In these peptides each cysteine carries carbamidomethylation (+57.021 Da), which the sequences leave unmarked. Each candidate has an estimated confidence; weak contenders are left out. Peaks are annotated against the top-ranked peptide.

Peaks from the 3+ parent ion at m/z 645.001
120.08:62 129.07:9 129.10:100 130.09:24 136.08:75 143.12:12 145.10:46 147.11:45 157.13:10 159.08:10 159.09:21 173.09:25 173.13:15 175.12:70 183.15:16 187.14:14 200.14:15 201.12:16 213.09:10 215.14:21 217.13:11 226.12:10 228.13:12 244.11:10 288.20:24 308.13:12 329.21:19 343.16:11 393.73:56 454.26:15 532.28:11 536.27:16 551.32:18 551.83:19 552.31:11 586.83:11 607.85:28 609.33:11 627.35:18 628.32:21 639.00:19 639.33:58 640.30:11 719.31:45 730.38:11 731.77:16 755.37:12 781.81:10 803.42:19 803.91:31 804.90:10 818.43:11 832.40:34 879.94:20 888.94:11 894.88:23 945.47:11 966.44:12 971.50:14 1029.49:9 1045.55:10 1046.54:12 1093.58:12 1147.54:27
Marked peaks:
y1	175.12
y5++	329.21
y6++	393.73
y10++	607.85
y13++	803.42
b6	719.31
b7	832.40
b8	945.47
b10	1147.54
b15++	879.94
y8-NH3	971.50
precursor-H2O+++	639.00
precursor-NH3+++	639.33
immonium F	120.08
Plausible peptides:
1) NGRFEDLLSDELNVRR | 90%
Mods: none
Theoretical neutral mass: 1931.9813 Da
Bond coverage: 7 of 15

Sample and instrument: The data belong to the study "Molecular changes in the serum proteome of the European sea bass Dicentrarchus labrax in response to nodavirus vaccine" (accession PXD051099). The sample under study is from Dicentrarchus labrax. Digestion of the proteins employed trypsin. Acquired on Orbitrap Exploris 480.